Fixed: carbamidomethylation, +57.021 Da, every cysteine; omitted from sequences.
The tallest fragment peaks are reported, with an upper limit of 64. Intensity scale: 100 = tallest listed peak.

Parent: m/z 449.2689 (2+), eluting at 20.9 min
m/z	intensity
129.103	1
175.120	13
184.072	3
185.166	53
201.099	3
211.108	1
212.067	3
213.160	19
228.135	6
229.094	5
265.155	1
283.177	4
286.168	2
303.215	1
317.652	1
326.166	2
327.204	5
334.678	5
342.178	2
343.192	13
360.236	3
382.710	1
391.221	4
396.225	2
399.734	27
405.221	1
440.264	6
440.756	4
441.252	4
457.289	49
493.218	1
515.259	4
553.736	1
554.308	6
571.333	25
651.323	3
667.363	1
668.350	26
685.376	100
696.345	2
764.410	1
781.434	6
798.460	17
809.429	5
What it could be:
#1 VLNNPGKR, 99%
Modified residues: none | Chemical formula: C38H68N14O11 | Calculated mass: 896.5192 Da | Precursor mass error: +4.5 ppm | Bonds covered: 7 of 7 | Taxon: Homo sapiens | Neutral mass: 896.523 Da | Order not shown by the fragments: none
Marked peaks: 175.12 (y1) | 185.17 (a2) | 201.10 (int NN-CO) | 213.16 (b2) | 228.14 (int LN) | 229.09 (int NN) | 283.18 (int PGK) | 286.17 (y5++) | 303.22 (y2) | 327.20 (b3) | 334.68 (y6-NH3++) | 342.18 (int LNN) | 343.19 (y6++) | 360.24 (y3) | 391.22 (y7-NH3++) | 399.73 (y7++) | 440.26 (precursor-H2O++) | 440.76 (precursor-NH3++) | 457.29 (y4) | 554.31 (y5-NH3) | 571.33 (y5) | 668.35 (y6-NH3) | 685.38 (y6) | 781.43 (y7-NH3) | 798.46 (y7)

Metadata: Sample source (organism): Homo sapiens. Fragmentation was done with HCD.